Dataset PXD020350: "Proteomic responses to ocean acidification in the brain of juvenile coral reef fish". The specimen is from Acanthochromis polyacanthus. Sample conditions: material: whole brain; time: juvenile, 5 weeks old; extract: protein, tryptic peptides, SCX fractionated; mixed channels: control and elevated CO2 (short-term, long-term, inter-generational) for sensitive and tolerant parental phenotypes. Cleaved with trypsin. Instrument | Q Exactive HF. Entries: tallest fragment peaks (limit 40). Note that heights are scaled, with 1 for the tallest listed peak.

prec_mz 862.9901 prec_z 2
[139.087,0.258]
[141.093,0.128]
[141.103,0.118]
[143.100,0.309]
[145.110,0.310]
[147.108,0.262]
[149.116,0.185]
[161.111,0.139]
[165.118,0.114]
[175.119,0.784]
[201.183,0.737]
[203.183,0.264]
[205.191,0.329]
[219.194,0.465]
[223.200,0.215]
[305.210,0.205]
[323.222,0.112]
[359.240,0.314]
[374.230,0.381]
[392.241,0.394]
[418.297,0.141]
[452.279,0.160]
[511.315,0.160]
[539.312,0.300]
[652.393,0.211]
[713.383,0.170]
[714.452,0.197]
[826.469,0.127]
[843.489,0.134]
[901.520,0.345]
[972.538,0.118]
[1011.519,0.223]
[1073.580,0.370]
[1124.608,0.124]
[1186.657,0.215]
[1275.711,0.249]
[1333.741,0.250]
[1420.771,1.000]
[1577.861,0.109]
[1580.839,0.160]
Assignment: (+304.21)-SFITEEILEALR, confident, 99%
Modified residues: an iTRAQ 8-plex tag on the N-terminus
Calculated monoisotopic mass: 1723.9663 Da
Explained intensity: 38%
Backbone bonds with an ion: 9 of 11
Protein's organism: Acanthochromis polyacanthus
Measured neutral mass: 1723.966 Da
Order not shown by the fragments: L8-E9, A10-L11
Ions assigned:
[139.087,0.258] ?
[141.093,0.128] ?
[141.103,0.118] ?
[143.100,0.309] ?
[145.110,0.310] ?
[147.108,0.262] ?
[149.116,0.185] ?
[161.111,0.139] ?
[165.118,0.114] ?
[175.119,0.784] y1
[201.183,0.737] ?
[203.183,0.264] ?
[205.191,0.329] ?
[219.194,0.465] ?
[223.200,0.215] ?
[305.210,0.205] intact tag
[323.222,0.112] ?
[359.240,0.314] y3
[374.230,0.381] ?
[392.241,0.394] b1
[418.297,0.141] ?
[452.279,0.160] ?
[511.315,0.160] a2
[539.312,0.300] b2
[652.393,0.211] b3
[713.383,0.170] ?
[714.452,0.197] y6
[826.469,0.127] y7-NH3
[843.489,0.134] y7
[901.520,0.345] ?
[972.538,0.118] y8
[1011.519,0.223] b6
[1073.580,0.370] y9
[1124.608,0.124] b7
[1186.657,0.215] y10
[1275.711,0.249] ?
[1333.741,0.250] y11
[1420.771,1.000] ?
[1577.861,0.109] ?
[1580.839,0.160] ?